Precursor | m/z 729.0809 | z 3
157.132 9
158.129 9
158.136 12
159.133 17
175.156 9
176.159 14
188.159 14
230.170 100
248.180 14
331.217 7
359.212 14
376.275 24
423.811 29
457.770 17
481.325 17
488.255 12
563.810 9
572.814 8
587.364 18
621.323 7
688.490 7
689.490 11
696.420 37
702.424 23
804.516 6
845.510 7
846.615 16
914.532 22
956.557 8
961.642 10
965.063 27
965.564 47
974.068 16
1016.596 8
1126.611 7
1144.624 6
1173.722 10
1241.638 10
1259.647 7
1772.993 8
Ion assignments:
y1 376.275
y3 846.615
y3^2 423.811
y4 961.642
y4^2 481.325
y6 1173.722
y6^2 587.364
b1 359.212
b2 488.255
b3 845.510
b4-H3PO4 914.532
b4-H3PO4^2 457.770
b6-H3PO4 1126.611
b6-H3PO4^2 563.810
b7-H3PO4 1241.638
b7-H3PO4^2 621.323
a1 331.217
p-H3PO4^3 696.420
whole tag 230.170
ID: [+229.1629]-EEK[+229.1629]S[+79.9663]PDDLK[+229.1629]K[+229.1629]
How sure: 99%
Modifications: a TMT 6/10/11-plex tag on the N-terminus, a TMT 6/10/11-plex tag on K3, phosphorylation on S4, a TMT 6/10/11-plex tag on K9 and a TMT 6/10/11-plex tag on K10 | Precursor error: -0.3 ppm | Explained intensity: 57% | Cleavages seen: 7 of 9 | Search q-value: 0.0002 | Stretches of unproven order: P5-D6, L8-K9

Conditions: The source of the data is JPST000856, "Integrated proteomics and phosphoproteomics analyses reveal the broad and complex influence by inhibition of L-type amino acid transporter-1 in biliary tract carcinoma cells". Organism(s): Homo sapiens. Sample details: strain: KKU-213; material: biliary tract cancer cells; extract: IMAC phosphopeptide enrichment. enzyme=trypsin. Note that the instrument was Q Exactive.